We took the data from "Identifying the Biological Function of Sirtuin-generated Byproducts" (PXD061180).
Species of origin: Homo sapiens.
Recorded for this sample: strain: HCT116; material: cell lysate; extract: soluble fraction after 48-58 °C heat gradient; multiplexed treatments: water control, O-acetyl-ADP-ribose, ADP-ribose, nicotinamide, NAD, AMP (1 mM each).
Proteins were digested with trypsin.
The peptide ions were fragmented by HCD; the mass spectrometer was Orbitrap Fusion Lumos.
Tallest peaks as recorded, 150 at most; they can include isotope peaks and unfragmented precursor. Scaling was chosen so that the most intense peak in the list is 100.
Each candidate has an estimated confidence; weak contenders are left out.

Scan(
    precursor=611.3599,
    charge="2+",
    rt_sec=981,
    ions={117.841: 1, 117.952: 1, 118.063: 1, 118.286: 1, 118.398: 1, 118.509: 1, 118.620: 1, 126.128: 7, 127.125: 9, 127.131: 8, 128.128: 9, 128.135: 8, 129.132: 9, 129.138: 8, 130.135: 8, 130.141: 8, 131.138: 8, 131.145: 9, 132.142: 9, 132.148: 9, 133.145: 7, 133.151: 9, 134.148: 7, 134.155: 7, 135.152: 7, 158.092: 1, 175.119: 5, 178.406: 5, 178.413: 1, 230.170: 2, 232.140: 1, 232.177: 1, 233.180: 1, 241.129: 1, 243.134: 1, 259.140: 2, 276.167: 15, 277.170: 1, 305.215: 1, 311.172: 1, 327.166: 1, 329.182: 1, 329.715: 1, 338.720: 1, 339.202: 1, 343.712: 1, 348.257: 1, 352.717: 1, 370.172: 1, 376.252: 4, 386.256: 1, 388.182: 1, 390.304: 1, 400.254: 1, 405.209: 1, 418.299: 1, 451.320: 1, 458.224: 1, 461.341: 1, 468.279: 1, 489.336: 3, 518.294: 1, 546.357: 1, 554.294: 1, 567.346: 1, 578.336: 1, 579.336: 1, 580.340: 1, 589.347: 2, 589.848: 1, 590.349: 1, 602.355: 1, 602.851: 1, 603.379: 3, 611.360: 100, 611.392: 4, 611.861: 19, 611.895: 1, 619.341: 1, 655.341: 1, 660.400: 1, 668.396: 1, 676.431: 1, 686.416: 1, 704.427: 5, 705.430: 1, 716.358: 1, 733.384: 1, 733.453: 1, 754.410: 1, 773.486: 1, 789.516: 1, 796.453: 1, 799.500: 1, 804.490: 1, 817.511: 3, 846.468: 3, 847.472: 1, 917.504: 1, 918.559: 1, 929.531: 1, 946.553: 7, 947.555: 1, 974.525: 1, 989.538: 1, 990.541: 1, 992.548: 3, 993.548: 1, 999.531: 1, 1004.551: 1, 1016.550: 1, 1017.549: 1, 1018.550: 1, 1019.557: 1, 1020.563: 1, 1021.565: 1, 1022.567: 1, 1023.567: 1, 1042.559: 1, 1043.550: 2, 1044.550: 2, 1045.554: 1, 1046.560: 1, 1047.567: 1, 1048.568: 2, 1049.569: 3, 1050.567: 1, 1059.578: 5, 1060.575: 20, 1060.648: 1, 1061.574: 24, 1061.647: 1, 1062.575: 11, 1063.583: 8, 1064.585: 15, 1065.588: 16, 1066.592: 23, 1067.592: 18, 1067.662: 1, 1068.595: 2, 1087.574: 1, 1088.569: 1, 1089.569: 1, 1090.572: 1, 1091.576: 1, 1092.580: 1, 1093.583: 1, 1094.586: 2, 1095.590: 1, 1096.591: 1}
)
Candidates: {"(tmtpro)-AINTLETR": "almost certain, 99%"}
Molecular formula: C46[13C]7H93N13[15N]2O17
Calculated monoisotopic mass: 1220.7049 Da
Error: +0.3 ppm
Matched intensity: 61%
Bond coverage: 7 of 7
Protein match: Golgin subfamily A member 1 (GOLGA1, Q92805)
Location: 348-355
Protein's organism: Homo sapiens
Residues the ladder does not order: none
Peak annotations: precursor++ 611.360, precursor++ iso1 611.861, y2 276.167, reporter 132.142, reporter 133.151, reporter 129.132, reporter 127.125, reporter 132.148, reporter 131.145, reporter 128.128, reporter 128.135, reporter 130.135, reporter 130.141, reporter 131.138, reporter 127.131, reporter 129.138, reporter 133.145, reporter 135.152, reporter 126.128, reporter 134.148, reporter 134.155, b6 946.553, b4 704.427, y1 175.119, b1 376.252, b2 489.336, b5 817.511, b3 603.379, y7 846.468, y2-NH3 259.140, whole tag 305.215, precursor-H2O++ 602.355, y6 733.384, b4-H2O 686.416, y1-NH3 158.092, a4 676.431, b6 iso1 947.555, y6-NH3 716.358, y4 518.294, precursor-H2O++ iso1 602.851, y5 619.341, a1 348.257, b5-H2O 799.500, a6 918.559, y3-NH3 388.182, a5 789.516, b4 iso1 705.430, y2 iso1 277.170, y3 405.209, internal INT 329.182, a2 461.341, b6-NH3 929.531, internal NTLE 458.224, internal INT-H2O 311.172, y7 iso1 847.472